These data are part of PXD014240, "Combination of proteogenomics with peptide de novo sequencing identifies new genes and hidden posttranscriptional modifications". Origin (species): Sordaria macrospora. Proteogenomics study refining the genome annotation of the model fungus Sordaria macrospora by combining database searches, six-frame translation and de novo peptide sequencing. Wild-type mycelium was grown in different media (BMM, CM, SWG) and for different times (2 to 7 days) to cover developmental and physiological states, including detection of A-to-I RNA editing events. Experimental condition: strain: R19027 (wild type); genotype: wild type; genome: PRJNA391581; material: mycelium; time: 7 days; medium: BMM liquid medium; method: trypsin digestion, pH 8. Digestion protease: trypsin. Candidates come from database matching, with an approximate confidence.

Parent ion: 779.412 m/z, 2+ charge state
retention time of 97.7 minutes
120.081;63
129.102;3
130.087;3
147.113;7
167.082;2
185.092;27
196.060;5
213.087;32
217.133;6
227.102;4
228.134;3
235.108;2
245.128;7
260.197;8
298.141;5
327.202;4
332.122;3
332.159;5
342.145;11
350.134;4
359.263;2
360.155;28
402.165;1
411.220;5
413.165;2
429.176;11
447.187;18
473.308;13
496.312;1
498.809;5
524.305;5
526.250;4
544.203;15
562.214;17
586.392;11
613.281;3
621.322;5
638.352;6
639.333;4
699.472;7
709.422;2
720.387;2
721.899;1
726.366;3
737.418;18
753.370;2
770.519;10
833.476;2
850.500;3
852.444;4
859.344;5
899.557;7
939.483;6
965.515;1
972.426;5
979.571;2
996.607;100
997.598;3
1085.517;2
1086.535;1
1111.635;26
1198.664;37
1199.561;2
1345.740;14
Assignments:
147.113 y1
260.197 y2
359.263 y3
473.308 y4
586.392 y5
699.472 y6
770.519 y7
899.557 y8
996.607 y9
498.809 y9^2+
1111.635 y10
1198.664 y11
1345.740 y12
721.899 y13^2+
213.087 b2
360.155 b3
447.187 b4
562.214 b5
859.344 b8
972.426 b9
1085.517 b10
1199.561 b11
129.102 y1-H2O
130.087 y1-NH3
979.571 y9-NH3
342.145 b3-H2O
429.176 b4-H2O
544.203 b5-H2O
185.092 a2
332.159 a3
217.133 PF-CO internal
227.102 PE internal
228.134 LN internal
235.108 FS internal
245.128 PF internal
298.141 PEA internal
327.202 LNV internal
332.122 FSD-H2O internal
350.134 FSD internal
411.220 PEAL internal
413.165 DPEA internal
524.305 PEALL internal
638.352 PEALLN internal
120.081 Imm-F
Shortlist:
1) DPFSDPEALLNVIK, confident
Modifications: none | Explained intensity: 88% | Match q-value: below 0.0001 | Protein: F-box domain-containing protein (SMACR_02533, A0A8S8ZLJ6) | Protein positions: 235-248 | Order not shown by the fragments: none